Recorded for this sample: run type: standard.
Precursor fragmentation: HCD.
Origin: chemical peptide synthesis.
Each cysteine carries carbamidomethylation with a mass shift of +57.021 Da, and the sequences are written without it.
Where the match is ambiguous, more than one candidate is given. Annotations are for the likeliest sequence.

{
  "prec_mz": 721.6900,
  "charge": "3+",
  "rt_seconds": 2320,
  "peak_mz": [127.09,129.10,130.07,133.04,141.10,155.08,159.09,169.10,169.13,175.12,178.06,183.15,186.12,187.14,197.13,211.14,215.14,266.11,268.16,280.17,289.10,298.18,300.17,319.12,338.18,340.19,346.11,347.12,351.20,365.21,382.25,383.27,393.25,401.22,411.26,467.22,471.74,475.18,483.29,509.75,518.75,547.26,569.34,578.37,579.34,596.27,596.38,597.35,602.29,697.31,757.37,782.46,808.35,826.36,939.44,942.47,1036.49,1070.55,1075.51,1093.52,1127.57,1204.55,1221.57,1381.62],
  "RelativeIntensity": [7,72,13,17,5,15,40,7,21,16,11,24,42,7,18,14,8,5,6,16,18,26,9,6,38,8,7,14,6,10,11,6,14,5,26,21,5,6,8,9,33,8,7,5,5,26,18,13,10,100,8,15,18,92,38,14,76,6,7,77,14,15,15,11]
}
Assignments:
127.09  internal GP-28
133.04  C(cam) immonium
155.08  internal GP
159.09  W immonium
169.10  b2-17
169.13  internal PV-28
175.12  y1
183.15  internal PL-28
186.12  b2
187.14  internal TL-28
197.13  internal PV
211.14  internal PL
215.14  internal TL
268.16  internal GPL
280.17  internal PVT-18
289.10  internal CQ
298.18  internal PVT
300.17  internal LW
319.12  internal WC-28
338.18  y2
340.19  internal PLE
347.12  internal WC
365.21  b4-17
382.25  b4
401.22  internal TLW
411.26  internal PVTL
467.22  y3
475.18  internal WCQ
483.29  b5
509.75  y8-18^2
518.75  y8^2
547.26  y9^2
578.37  b6-18
596.27  y4
596.38  b6
602.29  y10-18^2
697.31  y5
757.37  internal PVTLWC
782.46  b7
808.35  y6-18
826.36  y6
939.44  y7
1036.49  y8
1070.55  b9
1075.51  y9-18
1093.52  y9
1127.57  b10
1204.55  y10-17
1221.57  y10
1381.62  y11
Ranked matches:
* GKPVTLWCQGPLETEEYR, 99%
Modified residues: only the fixed ones; Formula: C96H147N25O30S; Calculated monoisotopic mass: 2162.0466 Da; Precursor mass error: +0.7 ppm; Cleavages seen: 15 of 17; Measured neutral mass: 2162.048 Da